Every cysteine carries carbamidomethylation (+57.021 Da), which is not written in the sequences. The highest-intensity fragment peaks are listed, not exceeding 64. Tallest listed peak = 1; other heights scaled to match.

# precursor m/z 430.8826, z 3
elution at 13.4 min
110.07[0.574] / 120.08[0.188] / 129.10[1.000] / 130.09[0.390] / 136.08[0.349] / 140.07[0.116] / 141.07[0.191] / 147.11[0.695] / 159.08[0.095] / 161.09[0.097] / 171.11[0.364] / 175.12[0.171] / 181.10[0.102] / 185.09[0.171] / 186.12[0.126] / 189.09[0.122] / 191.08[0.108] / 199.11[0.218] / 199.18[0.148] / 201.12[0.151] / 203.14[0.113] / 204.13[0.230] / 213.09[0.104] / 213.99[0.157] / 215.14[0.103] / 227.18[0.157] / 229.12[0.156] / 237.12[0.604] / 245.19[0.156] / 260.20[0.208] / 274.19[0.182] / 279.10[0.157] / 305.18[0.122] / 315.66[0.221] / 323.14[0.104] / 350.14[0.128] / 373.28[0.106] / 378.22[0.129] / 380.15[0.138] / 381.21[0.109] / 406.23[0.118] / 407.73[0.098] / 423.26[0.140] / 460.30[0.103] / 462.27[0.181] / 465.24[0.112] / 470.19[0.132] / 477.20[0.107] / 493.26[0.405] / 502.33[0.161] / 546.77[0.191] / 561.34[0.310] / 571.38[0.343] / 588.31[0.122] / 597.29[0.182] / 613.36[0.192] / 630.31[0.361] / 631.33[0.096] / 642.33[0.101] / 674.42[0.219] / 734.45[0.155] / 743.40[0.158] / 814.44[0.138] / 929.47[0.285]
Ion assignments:
110.07 → immonium H
129.10 → y_1-18
130.09 → y_1-17
136.08 → immonium Y
141.07 → internal TG-18
147.11 → y_1
159.08 → internal TG
161.09 → internal ST-28
171.11 → a_2
181.10 → b_2-18
186.12 → y_2-18
189.09 → internal ST
199.11 → b_2
204.13 → y_2
279.10 → internal YD
305.18 → y_3
315.66 → y_6^2+
350.14 → internal YDA
380.15 → internal TYD
406.23 → y_4
407.73 → y_8^2+
465.24 → y_9^2+
477.20 → b_4
493.26 → y_5
546.77 → y_10^2+
597.29 → y_11^2+
630.31 → y_6
743.40 → y_7
814.44 → y_8
929.47 → y_9
Rank 1: PTYDALHSTTGK, 99%
PTMs: none
Molecular formula: C56H87N15O20
Calculated monoisotopic mass: 1289.6252 Da
Mass error: +0.6 ppm
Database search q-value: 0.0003
Protein's organism: Danio rerio
Order taken from the database: none

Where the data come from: Origin (species): Danio rerio. The sample: material: gastrointestinal tract. enzyme=trypsin. Instrument used: Q Exactive HF. Fragmentation used: HCD.